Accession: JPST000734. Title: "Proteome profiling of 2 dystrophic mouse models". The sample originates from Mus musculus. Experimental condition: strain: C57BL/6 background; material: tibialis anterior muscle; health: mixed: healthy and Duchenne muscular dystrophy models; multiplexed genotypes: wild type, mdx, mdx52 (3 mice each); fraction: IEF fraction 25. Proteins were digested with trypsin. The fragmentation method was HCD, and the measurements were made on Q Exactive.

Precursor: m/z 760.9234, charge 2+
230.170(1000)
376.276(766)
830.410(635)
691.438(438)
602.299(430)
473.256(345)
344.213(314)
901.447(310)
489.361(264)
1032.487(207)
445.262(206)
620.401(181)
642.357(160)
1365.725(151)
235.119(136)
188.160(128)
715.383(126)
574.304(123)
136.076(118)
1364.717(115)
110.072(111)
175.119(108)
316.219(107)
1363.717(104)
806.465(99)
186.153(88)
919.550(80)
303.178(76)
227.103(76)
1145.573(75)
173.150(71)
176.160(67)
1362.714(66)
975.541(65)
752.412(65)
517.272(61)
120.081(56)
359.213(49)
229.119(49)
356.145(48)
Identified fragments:
376.276: y1
806.465: y5
919.550: y6
344.213: b1
473.256: b2
602.299: b3
715.383: b4
1145.573: b8
316.219: a1
445.262: a2
574.304: a3
752.412: prec-NH3 2+
230.170: tag ion
Matches: {"[TMT6plex]-NEELEAMVK[TMT6plex]": 0.98}
PTMs: a TMT 6/10/11-plex tag on the N-terminus and a TMT 6/10/11-plex tag on K9
Calculated monoisotopic mass: 1519.8322 Da
Share of listed intensity explained: 49%
Protein match: Myosin regulatory light chain 10 (Myl10, Q62082)
Location: 99-107
Species: Mus musculus
Observed mass: 1519.832 Da